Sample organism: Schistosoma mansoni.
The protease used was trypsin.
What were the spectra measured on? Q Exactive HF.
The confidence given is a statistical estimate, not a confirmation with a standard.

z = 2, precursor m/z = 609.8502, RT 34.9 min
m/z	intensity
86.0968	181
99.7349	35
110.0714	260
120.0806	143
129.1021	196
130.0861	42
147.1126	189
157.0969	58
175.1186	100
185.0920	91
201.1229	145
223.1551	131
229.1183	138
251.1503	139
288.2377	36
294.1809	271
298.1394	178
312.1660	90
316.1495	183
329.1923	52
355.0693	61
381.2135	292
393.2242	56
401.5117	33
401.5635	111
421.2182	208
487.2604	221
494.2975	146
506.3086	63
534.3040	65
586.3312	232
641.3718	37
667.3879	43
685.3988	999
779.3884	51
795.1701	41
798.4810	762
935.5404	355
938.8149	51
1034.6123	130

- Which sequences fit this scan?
  SPVHIVVGTPGR (high)

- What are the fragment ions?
  175.1186 -> y1 | 329.1923 -> y3 | 487.2604 -> y5 | 586.3312 -> y6 | 685.3988 -> y7 | 798.4810 -> y8 | 935.5404 -> y9 | 1034.6123 -> y10 | 185.0920 -> b2 | 421.2182 -> b4 | 534.3040 -> b5 | 312.1660 -> y3-17 | 667.3879 -> y7-18 | 157.0969 -> a2 | 393.2242 -> a4 | 506.3086 -> a5 | 223.1551 -> HI-28 internal | 251.1503 -> HI internal | 86.0968 -> imm(L/I) | 110.0714 -> imm(H)

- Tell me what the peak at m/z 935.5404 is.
  m/z 935.5404 is labelled y9, which refers to the last 9 residues (HIVVGTPGR), charge 1+.